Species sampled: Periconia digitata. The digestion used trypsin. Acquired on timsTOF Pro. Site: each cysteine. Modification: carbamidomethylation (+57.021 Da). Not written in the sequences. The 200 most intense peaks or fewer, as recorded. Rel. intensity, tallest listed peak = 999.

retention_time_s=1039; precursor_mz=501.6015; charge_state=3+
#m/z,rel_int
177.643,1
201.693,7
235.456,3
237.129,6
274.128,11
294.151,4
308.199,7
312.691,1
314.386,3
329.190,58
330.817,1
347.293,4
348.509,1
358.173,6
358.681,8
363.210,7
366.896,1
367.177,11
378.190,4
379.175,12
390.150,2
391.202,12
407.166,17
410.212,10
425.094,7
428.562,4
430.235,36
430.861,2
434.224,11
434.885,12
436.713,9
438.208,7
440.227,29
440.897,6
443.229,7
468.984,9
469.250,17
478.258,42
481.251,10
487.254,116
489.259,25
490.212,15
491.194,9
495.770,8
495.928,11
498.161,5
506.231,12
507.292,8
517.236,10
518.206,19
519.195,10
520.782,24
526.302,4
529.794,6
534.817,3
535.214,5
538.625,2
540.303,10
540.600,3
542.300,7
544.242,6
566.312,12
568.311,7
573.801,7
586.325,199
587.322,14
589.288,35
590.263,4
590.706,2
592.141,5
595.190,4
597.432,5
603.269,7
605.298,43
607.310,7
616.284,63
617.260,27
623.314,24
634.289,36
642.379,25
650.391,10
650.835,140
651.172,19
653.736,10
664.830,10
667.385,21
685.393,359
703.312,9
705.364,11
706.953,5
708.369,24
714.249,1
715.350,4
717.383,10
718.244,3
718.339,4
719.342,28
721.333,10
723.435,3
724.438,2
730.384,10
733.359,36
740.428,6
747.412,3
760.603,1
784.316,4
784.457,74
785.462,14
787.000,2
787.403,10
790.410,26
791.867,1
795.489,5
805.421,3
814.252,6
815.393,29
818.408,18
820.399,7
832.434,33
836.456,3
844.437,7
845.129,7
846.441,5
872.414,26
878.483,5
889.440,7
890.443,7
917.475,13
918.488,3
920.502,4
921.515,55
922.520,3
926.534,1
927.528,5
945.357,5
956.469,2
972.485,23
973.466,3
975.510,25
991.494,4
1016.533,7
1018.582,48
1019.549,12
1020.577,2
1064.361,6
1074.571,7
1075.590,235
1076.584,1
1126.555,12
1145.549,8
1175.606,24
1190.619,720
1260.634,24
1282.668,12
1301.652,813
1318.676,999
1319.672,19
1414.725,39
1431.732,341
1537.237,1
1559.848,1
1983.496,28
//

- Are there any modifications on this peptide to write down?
  No, there is none to report.

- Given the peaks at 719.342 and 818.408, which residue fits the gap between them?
  The separation is 99.066, consistent with valine (V) at residue mass 99.068.

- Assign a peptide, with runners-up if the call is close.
  ALQDGPHVVVGTPGR
Probability correct: 99%
Could also be: nothing close

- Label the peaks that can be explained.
  329.190,y3+
430.235,y4+
487.254,y5+
586.325,y6+
685.393,y7+
784.457,y8+
921.515,y9+
1018.582,y10+
1075.590,y11+
1190.619,y12+
1318.676,y13+
440.227,y13+++
719.342,b7+
818.408,b8+
917.475,b9+
1016.533,b10+
469.250,y5-H2O+
568.311,y6-H2O+
667.385,y7-H2O+
529.794,y11-NH3++
1301.652,y13-NH3+
650.835,y13-H2O++
1414.725,y14-NH3+
790.410,a8+
495.928,parent-NH3+++
391.202,internal-GPHV
407.166,internal-DGPH
785.462,y8+ 13C
922.520,y9+ 13C
1076.584,y11+ 13C
1319.672,y13+ 13C